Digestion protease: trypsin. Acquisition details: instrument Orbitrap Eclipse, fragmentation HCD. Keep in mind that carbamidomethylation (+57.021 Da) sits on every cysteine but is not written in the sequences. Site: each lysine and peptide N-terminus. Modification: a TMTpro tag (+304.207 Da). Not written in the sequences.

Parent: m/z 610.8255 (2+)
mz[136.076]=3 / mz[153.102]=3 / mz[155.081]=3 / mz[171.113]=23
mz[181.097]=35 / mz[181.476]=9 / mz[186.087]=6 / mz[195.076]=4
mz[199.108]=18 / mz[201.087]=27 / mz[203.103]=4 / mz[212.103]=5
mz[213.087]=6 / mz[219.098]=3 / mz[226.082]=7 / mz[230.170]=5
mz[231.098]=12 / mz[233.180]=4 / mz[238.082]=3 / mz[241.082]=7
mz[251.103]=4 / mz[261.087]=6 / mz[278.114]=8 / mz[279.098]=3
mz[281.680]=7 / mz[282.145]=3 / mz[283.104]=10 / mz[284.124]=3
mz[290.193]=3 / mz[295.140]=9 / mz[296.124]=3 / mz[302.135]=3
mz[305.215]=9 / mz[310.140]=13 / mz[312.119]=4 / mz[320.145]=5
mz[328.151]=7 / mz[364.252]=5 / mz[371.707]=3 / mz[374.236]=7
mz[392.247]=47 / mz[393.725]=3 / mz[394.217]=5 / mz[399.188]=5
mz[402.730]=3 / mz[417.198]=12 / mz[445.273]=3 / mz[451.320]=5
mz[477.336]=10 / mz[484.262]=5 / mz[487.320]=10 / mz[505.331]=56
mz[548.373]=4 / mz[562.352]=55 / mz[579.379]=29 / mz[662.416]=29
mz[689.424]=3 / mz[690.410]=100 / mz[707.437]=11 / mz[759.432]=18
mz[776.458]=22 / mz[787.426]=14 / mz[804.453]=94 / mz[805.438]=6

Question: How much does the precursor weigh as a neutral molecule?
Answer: 1219.636 Da [(m/z − 1.00728) × 2].

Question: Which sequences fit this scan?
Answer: SLGQNPTEA
Estimated confidence: 99%

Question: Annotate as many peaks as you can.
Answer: 219.098 is y2+ +EA | 320.145 is y3+ +T | 417.198 is y4+ +P | 392.247 is b1+ +S | 505.331 is b2+ +L | 562.352 is b3+ +G | 690.410 is b4+ +Q | 804.453 is b5+ +N | 201.087 is y2-H2O+ | 302.135 is y3-H2O+ | 399.188 is y4-H2O+ | 487.320 is b2-H2O+ | 787.426 is b5-NH3+ | 364.252 is a1+ | 477.336 is a2+ | 662.416 is a4+ | 776.458 is a5+ | 171.113 is int LG | 181.097 is int PT-H2O | 186.087 is int GQ | 199.108 is int PT | 203.103 is int TE-CO | 212.103 is int NP | 213.087 is int TE-H2O | 231.098 is int TE | 310.140 is int PTE-H2O | 328.151 is int PTE | 305.215 is tag ion

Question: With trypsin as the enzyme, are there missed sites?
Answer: It has none.

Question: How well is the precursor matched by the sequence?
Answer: Taking 610.8257 as the calculated m/z, the error equals -0.4 ppm.

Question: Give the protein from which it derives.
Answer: Calmodulin-1 (CALM1, P0DP23, Homo sapiens), residues 39 to 47; number of other genes with the same peptide: 3.